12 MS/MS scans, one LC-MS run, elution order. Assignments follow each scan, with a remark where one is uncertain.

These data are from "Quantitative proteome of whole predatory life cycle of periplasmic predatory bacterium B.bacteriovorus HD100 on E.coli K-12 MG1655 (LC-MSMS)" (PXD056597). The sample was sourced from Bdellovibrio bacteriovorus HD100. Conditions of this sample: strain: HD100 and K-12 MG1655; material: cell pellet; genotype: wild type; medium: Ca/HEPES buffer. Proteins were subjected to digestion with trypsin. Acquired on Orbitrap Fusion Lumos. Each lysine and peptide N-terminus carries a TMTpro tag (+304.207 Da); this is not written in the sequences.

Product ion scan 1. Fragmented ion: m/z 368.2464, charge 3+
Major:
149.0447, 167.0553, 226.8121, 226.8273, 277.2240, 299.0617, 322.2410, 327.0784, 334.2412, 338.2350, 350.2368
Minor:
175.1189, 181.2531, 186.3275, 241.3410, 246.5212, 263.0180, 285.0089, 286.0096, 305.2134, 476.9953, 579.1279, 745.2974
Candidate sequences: no peptide assigned

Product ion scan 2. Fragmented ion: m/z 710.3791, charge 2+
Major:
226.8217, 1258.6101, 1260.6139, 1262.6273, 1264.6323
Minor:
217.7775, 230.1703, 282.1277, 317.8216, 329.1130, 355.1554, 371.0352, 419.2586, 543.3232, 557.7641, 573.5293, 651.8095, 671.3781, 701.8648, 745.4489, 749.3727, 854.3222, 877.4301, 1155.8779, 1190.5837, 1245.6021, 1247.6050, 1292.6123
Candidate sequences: unidentified

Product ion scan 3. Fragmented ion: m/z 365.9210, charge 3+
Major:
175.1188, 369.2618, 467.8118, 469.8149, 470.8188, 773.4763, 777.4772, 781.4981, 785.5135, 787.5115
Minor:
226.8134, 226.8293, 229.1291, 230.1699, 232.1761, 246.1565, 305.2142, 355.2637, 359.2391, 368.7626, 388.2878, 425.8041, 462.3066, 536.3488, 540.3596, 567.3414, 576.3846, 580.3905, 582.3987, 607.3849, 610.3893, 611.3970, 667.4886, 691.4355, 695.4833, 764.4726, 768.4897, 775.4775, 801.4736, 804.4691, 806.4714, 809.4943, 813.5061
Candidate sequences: not identified

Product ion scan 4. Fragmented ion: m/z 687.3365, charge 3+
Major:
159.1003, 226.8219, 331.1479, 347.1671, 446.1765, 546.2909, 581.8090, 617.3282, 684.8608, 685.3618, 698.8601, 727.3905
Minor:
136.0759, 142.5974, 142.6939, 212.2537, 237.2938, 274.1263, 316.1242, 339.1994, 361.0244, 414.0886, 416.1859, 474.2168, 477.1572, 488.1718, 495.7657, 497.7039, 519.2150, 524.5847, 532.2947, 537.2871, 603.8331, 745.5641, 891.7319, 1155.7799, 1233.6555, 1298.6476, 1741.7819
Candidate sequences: not identified

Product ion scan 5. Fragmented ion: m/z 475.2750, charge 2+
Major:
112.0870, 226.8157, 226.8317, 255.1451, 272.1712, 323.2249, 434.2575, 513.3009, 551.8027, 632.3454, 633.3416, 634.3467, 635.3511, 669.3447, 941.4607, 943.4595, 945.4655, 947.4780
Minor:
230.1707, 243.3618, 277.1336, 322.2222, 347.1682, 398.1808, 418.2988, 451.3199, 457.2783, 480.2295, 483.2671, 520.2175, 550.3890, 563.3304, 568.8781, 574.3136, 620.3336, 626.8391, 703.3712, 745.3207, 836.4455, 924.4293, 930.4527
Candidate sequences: unidentified

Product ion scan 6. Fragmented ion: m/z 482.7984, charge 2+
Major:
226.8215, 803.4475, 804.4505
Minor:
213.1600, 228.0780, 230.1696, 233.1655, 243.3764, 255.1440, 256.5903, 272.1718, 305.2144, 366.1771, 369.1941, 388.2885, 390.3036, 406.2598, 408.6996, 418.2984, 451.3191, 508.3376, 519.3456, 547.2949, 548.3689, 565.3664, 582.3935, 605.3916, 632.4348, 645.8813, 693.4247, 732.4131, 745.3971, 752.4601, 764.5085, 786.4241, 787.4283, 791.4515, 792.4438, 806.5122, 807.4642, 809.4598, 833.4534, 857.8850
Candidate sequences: none found

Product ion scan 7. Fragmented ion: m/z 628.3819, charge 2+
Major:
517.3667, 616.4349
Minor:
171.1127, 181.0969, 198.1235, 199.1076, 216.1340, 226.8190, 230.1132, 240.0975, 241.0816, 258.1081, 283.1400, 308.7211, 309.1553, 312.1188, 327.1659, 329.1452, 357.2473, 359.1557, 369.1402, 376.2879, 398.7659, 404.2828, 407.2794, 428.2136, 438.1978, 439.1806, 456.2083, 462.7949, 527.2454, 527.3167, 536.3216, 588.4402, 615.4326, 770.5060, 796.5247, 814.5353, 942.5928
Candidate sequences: no reliable match

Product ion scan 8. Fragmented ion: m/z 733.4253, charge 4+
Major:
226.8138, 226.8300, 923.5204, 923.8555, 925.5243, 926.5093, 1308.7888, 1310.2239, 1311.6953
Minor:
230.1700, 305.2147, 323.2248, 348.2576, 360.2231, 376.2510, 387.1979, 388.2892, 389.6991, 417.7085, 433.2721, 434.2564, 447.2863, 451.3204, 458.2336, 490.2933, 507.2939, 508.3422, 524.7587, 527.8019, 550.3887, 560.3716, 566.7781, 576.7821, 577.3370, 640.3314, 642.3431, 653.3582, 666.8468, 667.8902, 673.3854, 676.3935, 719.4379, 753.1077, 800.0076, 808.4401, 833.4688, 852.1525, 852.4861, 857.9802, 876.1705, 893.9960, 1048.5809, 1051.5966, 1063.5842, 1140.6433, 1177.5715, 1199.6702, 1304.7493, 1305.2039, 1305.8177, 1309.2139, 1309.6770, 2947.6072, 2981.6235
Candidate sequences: unassigned

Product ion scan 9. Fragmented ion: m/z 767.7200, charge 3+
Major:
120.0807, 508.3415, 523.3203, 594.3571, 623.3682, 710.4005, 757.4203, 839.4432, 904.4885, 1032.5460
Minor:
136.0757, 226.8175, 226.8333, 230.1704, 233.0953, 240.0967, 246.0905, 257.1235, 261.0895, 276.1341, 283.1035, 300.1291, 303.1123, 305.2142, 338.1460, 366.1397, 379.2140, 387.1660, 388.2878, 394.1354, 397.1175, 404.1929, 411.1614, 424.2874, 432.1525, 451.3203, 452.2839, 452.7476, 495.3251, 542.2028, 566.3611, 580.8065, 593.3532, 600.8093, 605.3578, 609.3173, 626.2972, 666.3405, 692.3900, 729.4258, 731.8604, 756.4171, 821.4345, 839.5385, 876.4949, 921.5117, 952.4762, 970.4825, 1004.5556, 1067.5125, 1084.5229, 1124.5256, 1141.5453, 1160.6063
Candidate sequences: no peptide assigned

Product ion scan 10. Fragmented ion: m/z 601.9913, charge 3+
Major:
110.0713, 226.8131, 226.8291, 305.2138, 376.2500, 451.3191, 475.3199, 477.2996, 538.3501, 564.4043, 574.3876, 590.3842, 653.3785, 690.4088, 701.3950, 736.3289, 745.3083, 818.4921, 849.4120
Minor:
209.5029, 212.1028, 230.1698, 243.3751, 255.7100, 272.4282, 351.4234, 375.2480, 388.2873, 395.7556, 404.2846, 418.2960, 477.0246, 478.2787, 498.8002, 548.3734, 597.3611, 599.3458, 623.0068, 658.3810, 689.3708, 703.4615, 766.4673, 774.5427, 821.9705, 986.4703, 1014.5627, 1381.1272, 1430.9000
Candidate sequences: no reliable match

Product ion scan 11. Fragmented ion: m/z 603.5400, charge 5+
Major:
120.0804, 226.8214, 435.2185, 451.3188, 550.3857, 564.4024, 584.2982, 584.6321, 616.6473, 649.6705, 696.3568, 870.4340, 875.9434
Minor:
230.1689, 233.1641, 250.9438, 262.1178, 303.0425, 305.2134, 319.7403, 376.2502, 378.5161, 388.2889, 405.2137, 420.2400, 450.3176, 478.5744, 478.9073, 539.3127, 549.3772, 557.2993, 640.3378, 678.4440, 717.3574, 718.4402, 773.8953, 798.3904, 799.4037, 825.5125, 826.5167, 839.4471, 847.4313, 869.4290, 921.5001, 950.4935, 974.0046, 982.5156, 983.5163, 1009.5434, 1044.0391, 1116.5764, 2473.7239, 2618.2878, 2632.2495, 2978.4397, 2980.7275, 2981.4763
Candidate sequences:
#1 DHPEVHREEIFGPVASVFIVK (0.98)
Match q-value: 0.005
Marked peaks:
* 451.3188 = y1 +K
* 550.3857 = y2 +V
* 420.2400 = b1 +D
* 557.2993 = b2 +H
* 717.3574 = b9^2
* 478.5744 = b9^3
* 773.8953 = b10^2 +I
* 847.4313 = b11^2 +F
* 875.9434 = b12^2 +G
* 584.2982 = b12^3
* 616.6473 = b13^3 +P
* 974.0046 = b14^2 +V
* 649.6705 = b14^3
* 1044.0391 = b16-18^2
* 405.2137 = internal-ASVF
* 120.0804 = F immonium
* 305.2134 = intact tag
* 478.9073 = b9^3 iso1
* 584.6321 = b12^3 iso1

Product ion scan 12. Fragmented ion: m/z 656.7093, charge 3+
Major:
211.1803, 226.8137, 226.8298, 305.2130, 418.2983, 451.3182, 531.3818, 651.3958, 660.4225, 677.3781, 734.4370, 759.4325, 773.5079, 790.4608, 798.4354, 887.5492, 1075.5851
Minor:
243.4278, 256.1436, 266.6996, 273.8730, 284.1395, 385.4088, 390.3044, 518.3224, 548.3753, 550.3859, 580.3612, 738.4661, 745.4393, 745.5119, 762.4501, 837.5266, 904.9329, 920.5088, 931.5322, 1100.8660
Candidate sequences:
#1 LIEINPWM(ox)AEK (0.99)
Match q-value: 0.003
Marked peaks:
* 451.3182 = y1 +K
* 580.3612 = y2 +E
* 651.3958 = y3 +A
* 798.4354 = y4 +M(ox)
* 418.2983 = b1 +L
* 531.3818 = b2 +I
* 660.4225 = b3 +E
* 773.5079 = b4 +I
* 887.5492 = b5 +N
* 734.4370 = y4-64
* 920.5088 = y5-64
* 390.3044 = a1
* 745.5119 = a4
* 256.1436 = internal-PW-28
* 284.1395 = internal-PW
* 305.2130 = intact tag